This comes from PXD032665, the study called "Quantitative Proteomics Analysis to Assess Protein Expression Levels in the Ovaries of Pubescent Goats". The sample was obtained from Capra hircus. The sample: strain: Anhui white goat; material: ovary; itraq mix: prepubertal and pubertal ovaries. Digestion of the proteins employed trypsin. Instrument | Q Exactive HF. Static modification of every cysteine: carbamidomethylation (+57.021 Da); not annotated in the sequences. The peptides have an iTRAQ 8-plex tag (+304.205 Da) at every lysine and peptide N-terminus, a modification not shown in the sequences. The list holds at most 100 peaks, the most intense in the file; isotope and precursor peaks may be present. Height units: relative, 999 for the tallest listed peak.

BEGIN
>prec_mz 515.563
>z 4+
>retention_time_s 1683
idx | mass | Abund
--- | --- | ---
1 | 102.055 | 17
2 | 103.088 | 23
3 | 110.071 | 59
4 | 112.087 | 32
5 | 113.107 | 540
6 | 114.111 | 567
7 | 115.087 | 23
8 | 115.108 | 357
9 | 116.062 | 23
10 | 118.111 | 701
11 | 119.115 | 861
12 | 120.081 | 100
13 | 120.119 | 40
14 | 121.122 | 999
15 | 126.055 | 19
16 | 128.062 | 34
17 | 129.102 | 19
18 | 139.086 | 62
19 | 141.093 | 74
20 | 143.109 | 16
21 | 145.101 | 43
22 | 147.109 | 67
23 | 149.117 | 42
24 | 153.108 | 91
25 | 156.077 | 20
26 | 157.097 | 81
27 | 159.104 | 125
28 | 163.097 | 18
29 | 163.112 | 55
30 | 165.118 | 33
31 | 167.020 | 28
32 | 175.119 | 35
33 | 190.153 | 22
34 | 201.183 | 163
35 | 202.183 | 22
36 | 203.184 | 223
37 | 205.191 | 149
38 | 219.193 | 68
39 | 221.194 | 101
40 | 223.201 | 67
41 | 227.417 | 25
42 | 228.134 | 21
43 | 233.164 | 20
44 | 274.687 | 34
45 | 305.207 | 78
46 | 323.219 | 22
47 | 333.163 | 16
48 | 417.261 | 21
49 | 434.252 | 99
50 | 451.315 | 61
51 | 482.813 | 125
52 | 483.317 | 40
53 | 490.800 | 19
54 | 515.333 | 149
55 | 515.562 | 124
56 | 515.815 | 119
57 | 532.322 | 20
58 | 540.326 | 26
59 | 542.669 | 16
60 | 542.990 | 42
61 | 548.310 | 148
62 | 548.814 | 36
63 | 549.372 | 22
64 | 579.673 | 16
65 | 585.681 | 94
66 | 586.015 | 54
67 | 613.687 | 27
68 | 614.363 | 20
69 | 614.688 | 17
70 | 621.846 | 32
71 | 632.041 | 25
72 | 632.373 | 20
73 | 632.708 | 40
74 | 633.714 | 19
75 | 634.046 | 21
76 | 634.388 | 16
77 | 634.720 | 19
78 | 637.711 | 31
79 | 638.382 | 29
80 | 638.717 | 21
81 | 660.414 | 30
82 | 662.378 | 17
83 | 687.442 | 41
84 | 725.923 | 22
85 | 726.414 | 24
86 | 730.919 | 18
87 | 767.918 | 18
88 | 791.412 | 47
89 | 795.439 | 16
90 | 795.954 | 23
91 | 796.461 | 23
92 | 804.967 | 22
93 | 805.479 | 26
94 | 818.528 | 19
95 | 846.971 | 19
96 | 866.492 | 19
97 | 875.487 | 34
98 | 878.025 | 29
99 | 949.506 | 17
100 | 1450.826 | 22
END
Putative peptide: ENKDFIRPK
Conf.: 99%
Molecular formula: C72[13C]21H155N24[15N]3O24 | Monoisotopic mass: 2058.2354 Da | Explained intensity: 62% | Backbone bonds with an ion: 6 of 8 | Order taken from the database: N2-K3, I6-R7
Assignments:
immonium E	102.055
immonium R-NH3	112.087
tag reporter	113.107
tag reporter	114.111
tag reporter	115.108
tag reporter	118.111
tag reporter	119.115
tag reporter	120.119
tag reporter	121.122
y2²⁺	274.687
b1	434.252
y1	451.315
y5²⁺	482.813
y5²⁺ 13C	483.317
b3²⁺	490.800
parent⁴⁺	515.562
parent⁴⁺ 13C	515.815
y6²⁺	540.326
y8³⁺	542.669
b4²⁺	548.310
b4²⁺ 13C	548.814
b5²⁺	621.846
y3-NH3	687.442
b8-H2O²⁺	795.954
b8-H2O²⁺ 13C	796.461
b8²⁺	804.967